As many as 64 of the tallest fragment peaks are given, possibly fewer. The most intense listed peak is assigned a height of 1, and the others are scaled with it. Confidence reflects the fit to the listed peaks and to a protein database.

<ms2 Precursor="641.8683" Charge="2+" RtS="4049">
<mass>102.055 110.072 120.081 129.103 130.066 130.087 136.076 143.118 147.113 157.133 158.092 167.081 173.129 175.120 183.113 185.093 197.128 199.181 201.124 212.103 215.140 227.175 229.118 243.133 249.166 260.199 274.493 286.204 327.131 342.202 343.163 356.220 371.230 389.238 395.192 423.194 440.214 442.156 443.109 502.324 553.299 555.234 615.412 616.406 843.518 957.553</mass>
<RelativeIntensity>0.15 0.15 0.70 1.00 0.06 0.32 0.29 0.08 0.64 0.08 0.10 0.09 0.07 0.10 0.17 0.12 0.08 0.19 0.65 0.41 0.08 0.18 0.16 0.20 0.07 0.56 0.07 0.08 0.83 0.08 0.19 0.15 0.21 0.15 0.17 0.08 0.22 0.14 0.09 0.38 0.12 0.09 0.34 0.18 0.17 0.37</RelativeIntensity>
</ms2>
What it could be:
1) IDPNDIILELK | 0.99
Formula: C58H99N13O19 | Calculated monoisotopic mass: 1281.7180 Da | Mass error: +3.1 ppm | Share of listed intensity explained: 74% | Cleavages seen: 9 of 10 | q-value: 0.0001
Fragment matches: {"147.113": "y1", "260.199": "y2", "389.238": "y3", "502.324": "y4", "615.412": "y5", "843.518": "y7", "957.553": "y8", "229.118": "b2", "440.214": "b4", "555.234": "b5", "129.103": "y1-H2O", "130.087": "y1-NH3", "371.230": "y3-H2O", "423.194": "b4-NH3", "201.124": "a2", "199.181": "II-CO internal", "212.103": "PN internal", "215.140": "LE-CO internal", "227.175": "II internal", "243.133": "LE internal", "327.131": "DPN internal", "342.202": "DII internal", "343.163": "NDI internal", "356.220": "ILE internal", "442.156": "DPND internal", "553.299": "PNDII internal", "102.055": "imm. E"}

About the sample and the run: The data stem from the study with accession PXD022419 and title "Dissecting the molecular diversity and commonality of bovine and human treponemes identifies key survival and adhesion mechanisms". Cell pellets lysed in SDS/DTT with heating and sonication, FASP digestion with trypsin, desalted; nanoLC on a 50 cm C18 column with a 90 min gradient; Q Exactive data-dependent top-10 HCD. The sample: material: cell pellet. Peptides were produced with trypsin as the protease. Instrument = Q Exactive.